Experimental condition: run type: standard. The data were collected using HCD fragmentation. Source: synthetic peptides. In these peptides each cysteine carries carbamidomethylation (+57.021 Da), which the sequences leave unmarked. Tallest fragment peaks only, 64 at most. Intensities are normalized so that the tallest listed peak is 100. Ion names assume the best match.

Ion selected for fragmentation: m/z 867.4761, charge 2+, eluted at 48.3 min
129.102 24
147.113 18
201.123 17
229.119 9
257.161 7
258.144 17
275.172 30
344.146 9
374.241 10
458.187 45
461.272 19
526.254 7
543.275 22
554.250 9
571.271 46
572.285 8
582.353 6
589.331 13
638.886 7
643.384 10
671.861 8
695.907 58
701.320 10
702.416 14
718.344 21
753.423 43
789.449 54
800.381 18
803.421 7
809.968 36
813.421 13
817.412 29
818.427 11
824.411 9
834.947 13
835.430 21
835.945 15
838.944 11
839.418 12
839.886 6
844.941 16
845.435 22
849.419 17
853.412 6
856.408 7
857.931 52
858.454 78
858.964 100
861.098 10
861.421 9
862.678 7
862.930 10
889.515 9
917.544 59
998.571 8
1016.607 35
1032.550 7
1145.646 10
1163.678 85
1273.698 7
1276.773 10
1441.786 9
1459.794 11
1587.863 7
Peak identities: 147.113 y1, 275.172 y2, 374.241 y3, 461.272 y4, 589.331 y5, 702.416 y6, 789.449 y7, 917.544 y8, 1016.607 y9, 1163.678 y10, 1276.773 y11, 638.886 y11++, 695.907 y12++, 753.423 y13++, 809.968 y14++, 229.119 b2, 344.146 b3, 458.187 b4, 571.271 b5, 718.344 b6, 817.412 b7, 1032.550 b9, 1459.794 b13, 129.102 y1-H2O, 257.161 y2-H2O, 258.144 y2-NH3, 554.250 b5-NH3, 701.320 b6-NH3, 800.381 b7-NH3, 671.861 b12-H2O++, 1441.786 b13-H2O, 201.123 a2, 543.275 a5, 858.964 precursor-NH3++
Suggested sequence: DIDNIFVKSLQSVQK
Probability: 99%
Modified residues: none
Chemical formula: C77H128N20O25
Calculated mass: 1732.9359 Da
Precursor error: +1.0 ppm
Share of listed intensity explained: 68%
Observed mass: 1732.938 Da